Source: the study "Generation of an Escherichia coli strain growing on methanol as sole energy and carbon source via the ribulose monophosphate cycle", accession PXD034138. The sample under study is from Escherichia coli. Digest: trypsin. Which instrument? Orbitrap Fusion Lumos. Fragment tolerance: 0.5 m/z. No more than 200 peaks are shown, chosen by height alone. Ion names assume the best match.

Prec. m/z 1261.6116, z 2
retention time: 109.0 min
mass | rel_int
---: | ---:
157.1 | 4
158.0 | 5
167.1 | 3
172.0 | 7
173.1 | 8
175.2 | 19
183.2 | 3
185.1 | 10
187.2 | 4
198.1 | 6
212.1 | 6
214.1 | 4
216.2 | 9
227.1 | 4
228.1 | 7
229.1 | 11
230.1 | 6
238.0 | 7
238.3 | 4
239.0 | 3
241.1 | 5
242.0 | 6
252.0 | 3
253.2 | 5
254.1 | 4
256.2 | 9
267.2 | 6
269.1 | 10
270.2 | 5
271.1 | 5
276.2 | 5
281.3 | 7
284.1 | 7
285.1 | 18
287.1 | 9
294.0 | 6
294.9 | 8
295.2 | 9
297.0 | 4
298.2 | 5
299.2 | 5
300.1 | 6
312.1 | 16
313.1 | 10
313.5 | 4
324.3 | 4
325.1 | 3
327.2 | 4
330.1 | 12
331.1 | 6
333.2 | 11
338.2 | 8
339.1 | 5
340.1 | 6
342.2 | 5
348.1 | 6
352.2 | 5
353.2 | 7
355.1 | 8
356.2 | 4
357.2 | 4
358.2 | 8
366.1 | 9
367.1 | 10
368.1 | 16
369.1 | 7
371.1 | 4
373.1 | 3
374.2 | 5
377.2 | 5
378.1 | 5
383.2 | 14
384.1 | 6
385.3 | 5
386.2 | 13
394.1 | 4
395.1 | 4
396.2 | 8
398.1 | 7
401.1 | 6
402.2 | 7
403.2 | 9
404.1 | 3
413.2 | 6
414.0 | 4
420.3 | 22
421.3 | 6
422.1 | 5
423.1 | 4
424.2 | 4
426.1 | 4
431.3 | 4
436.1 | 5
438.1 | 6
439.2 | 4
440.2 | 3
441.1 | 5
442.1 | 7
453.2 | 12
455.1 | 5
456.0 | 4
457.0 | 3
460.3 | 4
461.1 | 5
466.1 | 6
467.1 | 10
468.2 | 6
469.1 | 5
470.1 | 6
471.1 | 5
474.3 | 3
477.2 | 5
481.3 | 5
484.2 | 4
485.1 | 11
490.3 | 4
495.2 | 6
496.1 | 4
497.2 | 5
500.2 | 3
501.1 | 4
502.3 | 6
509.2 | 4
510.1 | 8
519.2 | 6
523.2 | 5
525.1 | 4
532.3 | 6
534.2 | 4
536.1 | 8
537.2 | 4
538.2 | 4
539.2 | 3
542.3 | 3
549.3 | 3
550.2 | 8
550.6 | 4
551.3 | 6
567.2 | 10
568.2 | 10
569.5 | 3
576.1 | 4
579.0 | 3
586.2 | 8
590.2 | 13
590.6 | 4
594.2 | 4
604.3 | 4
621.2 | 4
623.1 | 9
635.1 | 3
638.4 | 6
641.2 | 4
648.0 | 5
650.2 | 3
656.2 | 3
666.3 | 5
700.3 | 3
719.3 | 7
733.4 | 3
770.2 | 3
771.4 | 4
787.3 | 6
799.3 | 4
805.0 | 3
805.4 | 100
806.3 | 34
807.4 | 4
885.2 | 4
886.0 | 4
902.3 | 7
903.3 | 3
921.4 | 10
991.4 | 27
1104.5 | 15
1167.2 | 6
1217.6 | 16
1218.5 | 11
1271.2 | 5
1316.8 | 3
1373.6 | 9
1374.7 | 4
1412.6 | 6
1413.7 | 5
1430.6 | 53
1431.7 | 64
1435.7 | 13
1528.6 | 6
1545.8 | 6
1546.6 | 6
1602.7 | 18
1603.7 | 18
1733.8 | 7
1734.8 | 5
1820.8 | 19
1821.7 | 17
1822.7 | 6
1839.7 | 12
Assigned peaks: 175.2 -> y1; 276.2 -> y2; 333.2 -> y3; 420.3 -> y4; 519.2 -> y5; 590.2 -> y6; 805.4 -> y9; 991.4 -> y11; 1104.5 -> y12; 1217.6 -> y13; 1316.8 -> y14; 1373.6 -> y15; 1430.6 -> y16; 1733.8 -> y19; 1820.8 -> y20; 172.0 -> b2; 229.1 -> b3; 330.1 -> b4; 401.1 -> b5; 157.1 -> y1-H2O; 158.0 -> y1-NH3; 402.2 -> y4-H2O; 403.2 -> y4-NH3; 787.3 -> y9-H2O; 312.1 -> b4-H2O; 383.2 -> b5-H2O; 484.2 -> b6-H2O; 485.1 -> b6-NH3; 586.2 -> b7-NH3; 771.4 -> b9-H2O; 373.1 -> a5; 1602.7 -> b18 or y18; 404.1 -> y4-NH3 iso1; 421.3 -> y4 iso1; 806.3 -> y9 iso1; 1218.5 -> y13 iso1; 1374.7 -> y15 iso1; 1734.8 -> y19 iso1; 1821.7 -> y20 iso1
Candidates, best first:
  NGGTATTVSMGN[+0.9840]GGVLLADSGAAVSGTR	90%
Modifications: deamidation on N12 | Calculated monoisotopic mass: 2521.2078 Da | Protein match: Antigen 43 (flu, P39180) | Protein positions: 372-399 | Species: Escherichia coli | Neutral mass: 2521.209 Da | Order not fixed by the main ion series: N1-G2, T6-V8, M10-N12, A18-D19, S20-A22